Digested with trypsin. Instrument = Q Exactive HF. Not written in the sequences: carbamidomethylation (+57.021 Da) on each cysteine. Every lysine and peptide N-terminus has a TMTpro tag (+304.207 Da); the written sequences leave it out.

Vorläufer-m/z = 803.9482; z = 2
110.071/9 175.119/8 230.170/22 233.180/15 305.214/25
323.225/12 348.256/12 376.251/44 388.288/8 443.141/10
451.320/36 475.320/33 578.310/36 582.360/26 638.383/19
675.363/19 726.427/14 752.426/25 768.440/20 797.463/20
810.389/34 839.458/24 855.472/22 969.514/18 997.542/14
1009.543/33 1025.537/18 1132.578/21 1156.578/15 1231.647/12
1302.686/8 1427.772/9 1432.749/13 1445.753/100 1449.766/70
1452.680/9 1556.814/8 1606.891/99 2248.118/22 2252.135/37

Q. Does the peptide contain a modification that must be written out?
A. None.

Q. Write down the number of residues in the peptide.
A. A total of 8 residues.

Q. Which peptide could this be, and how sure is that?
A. AVYNSWMK
Match confidence: confident, 99%

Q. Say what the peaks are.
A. 305.214 [cleaved tag], 348.256 [a1], 376.251 [b1], 451.320 [y1], 475.320 [b2], 582.360 [y2], 638.383 [b3], 752.426 [b4], 768.440 [y3], 839.458 [b5], 855.472 [y4], 969.514 [y5], 997.542 [a6], 1025.537 [b6], 1132.578 [y6], 1156.578 [b7], 1231.647 [y7], 1606.891 [precursor]
Another precursor seems to contribute: ASDPPLAPDDDPDAPAAQLAR, charge 3, m/z 803.07; its peaks: 175.119 [y1], 578.310 [b3], 675.363 [b4], 726.427 [y7], 797.463 [y8], 1009.543 [y10]